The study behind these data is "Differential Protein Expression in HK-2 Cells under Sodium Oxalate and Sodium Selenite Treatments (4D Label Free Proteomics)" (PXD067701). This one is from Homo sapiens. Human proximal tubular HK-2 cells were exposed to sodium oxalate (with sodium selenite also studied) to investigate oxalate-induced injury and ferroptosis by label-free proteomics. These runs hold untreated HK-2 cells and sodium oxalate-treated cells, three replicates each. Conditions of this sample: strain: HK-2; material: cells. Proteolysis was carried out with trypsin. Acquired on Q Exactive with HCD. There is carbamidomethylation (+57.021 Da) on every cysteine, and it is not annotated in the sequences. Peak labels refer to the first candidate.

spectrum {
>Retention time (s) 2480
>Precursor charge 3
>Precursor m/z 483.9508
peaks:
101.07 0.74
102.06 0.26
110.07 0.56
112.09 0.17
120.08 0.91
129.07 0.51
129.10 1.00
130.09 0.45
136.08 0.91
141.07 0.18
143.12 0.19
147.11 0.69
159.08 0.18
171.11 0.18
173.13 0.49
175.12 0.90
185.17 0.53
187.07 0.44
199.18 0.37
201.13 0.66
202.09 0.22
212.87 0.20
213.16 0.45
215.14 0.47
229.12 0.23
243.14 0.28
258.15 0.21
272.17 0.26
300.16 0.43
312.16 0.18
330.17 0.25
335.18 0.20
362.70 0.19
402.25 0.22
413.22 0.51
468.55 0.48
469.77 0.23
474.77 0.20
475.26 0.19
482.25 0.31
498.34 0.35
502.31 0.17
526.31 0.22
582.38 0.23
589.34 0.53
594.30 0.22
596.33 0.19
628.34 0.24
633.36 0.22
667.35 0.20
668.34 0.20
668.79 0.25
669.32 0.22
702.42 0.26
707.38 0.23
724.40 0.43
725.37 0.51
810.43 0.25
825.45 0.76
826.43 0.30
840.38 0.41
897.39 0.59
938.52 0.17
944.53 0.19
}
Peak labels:
imm(E) 102.06
imm(H) 110.07
imm(R-NH3) 112.09
a(2) 159.08
y(1) 175.12
b(2) 187.07
a(3) 272.17
b(3) 300.16
y(8)++ 362.70
y(4) 402.25
y(9)++ 413.22
y(10)++ 469.77
y(11)++ 526.31
y(6) 596.33
y(8) 724.40
y(9) 825.45
y(10) 938.52
Candidate peptides:
1) GEIVLITGAGHGIGR, secure
Modified residues: none
Calculated monoisotopic mass: 1448.8100 Da
Precursor mass error: +14.2 ppm
Explained intensity: 26%
Cleavages seen: 9 of 14
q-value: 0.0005
Neutral mass: 1448.831 Da
Order not fixed by the main ion series: G1-E2, G8-A9, G10-H11, G12-G14